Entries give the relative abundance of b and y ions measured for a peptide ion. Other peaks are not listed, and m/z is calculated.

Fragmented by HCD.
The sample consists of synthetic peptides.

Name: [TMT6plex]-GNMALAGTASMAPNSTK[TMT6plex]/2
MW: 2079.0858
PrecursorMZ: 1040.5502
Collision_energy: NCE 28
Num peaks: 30
287.192 5 b_1
376.276 29 y_1
401.235 10 b_2
477.323 14 y_2
532.275 25 b_3
564.355 14 y_3
603.312 45 b_4
678.398 3 y_4
716.396 56 b_5
775.451 100 y_5
787.433 50 b_6
844.455 15 b_7
846.488 38 y_6
945.503 21 b_8
977.529 13 y_7
1016.540 25 b_9
1064.561 29 y_8
1103.572 15 b_10
1135.598 16 y_9
1234.612 18 b_11
1236.646 11 y_10
1293.667 31 y_11
1305.649 45 b_12
1364.704 26 y_12
1477.788 10 y_13
1516.745 3 b_14
1548.825 5 y_14
1603.777 1 b_15
1679.866 2 y_15
1704.825 2 b_16

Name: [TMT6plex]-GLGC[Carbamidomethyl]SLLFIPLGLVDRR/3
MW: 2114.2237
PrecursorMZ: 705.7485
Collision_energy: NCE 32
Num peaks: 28
166.114 100 y_2^2
175.119 20 y_1
223.627 45 y_3^2
273.161 5 y_4^2
331.220 32 y_2
358.214 5 y_6^2
400.276 2 b_2
446.247 14 y_3
463.283 89 y_8^2
519.825 14 y_9^2
545.315 2 y_4
593.359 7 y_10^2
617.328 2 b_4
649.901 5 y_11^2
704.360 23 b_5
715.421 5 y_6
817.444 68 b_6
828.505 2 y_7
925.558 48 y_8
930.528 84 b_7
971.063 18 b_16^2
1038.642 5 y_9
1077.596 77 b_8
1185.710 2 y_10
1190.681 57 b_9
1400.817 2 b_11
1669.991 5 b_14
1785.018 11 b_15

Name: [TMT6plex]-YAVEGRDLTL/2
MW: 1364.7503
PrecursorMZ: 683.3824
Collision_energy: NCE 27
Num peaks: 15
132.102 2 y_1
233.150 27 y_2
393.234 49 b_1
453.256 24 b_6^2
464.271 29 b_2
510.769 89 b_7^2
563.339 33 b_3
567.311 28 b_8^2
617.835 67 b_9^2
692.382 100 b_4
749.403 4 b_5
803.426 14 y_7
902.494 16 y_8
973.531 28 y_9
1133.615 5 b_8

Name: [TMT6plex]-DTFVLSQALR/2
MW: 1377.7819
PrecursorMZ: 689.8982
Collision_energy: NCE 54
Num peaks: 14
175.119 100 y_1
288.203 9 y_2
345.197 83 b_1
359.240 6 y_3
446.245 76 b_2
487.299 2 y_4
574.331 3 y_5
593.313 75 b_3
687.415 2 y_6
692.382 33 b_4
786.483 1 y_7
805.466 6 b_5
892.498 1 b_6
1034.599 1 y_9

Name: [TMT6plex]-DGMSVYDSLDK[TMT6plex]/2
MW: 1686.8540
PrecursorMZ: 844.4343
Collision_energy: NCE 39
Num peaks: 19
345.197 33 b_1
376.276 100 y_1
402.219 25 b_2
491.303 19 y_2
533.259 25 b_3
604.387 10 y_3
620.291 45 b_4
691.419 46 y_4
719.360 26 b_5
806.446 11 y_5
882.423 15 b_6
969.509 20 y_6
997.450 51 b_7
1068.578 8 y_7
1084.482 12 b_8
1155.609 10 y_8
1197.566 6 b_9
1312.593 23 b_10
1343.671 10 y_10

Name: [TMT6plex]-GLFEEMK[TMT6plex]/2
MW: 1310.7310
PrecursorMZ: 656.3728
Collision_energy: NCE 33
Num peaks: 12
287.192 70 b_1
376.276 100 y_1
400.276 88 b_2
507.316 70 y_2
547.344 44 b_3
636.359 56 y_3
676.387 69 b_4
765.401 42 y_4
805.429 70 b_5
912.470 57 y_5
936.470 29 b_6
1025.554 15 y_6

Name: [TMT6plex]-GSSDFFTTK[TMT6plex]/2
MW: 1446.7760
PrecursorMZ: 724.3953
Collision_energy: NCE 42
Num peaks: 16
287.192 15 b_1
374.224 12 b_2
376.276 33 y_1
461.256 9 b_3
477.323 21 y_2
576.283 100 b_4
578.371 20 y_3
723.351 23 b_5
725.440 8 y_4
870.419 14 b_6
872.508 10 y_5
971.467 5 b_7
987.535 1 y_6
1072.515 2 b_8
1074.567 2 y_7
1161.599 1 y_8

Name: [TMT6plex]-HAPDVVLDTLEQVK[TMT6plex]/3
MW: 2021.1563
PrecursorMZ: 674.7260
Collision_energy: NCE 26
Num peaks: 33
302.205 4 y_3^2
325.677 5 b_4^2
366.726 4 y_4^2
367.229 4 b_1
375.211 29 b_5^2
376.276 100 y_1
423.268 2 y_5^2
424.745 51 b_6^2
438.266 7 b_2
473.792 2 y_6^2
475.344 61 y_2
481.287 21 b_7^2
538.801 51 b_8^2
587.848 2 y_8^2
589.324 91 b_9^2
603.403 61 y_3
645.866 12 b_10^2
650.346 4 b_4
710.388 49 b_11^2
732.445 80 y_4
749.414 12 b_5
774.417 39 b_12^2
823.951 16 b_13^2
845.529 13 y_5
848.483 23 b_6
946.577 6 y_6
961.567 11 b_7
1061.604 10 y_7
1076.594 9 b_8
1174.688 4 y_8
1177.641 5 b_9
1290.725 4 b_10
1419.768 4 b_11

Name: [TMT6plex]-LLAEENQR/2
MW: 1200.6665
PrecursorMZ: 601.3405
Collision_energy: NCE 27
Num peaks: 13
175.119 42 y_1
303.178 13 y_2
343.254 100 b_1
417.220 70 y_3
456.338 61 b_2
527.375 40 b_3
546.263 64 y_4
656.418 96 b_4
675.306 20 y_5
746.343 45 y_6
785.461 61 b_5
859.427 70 y_7
1027.562 19 b_7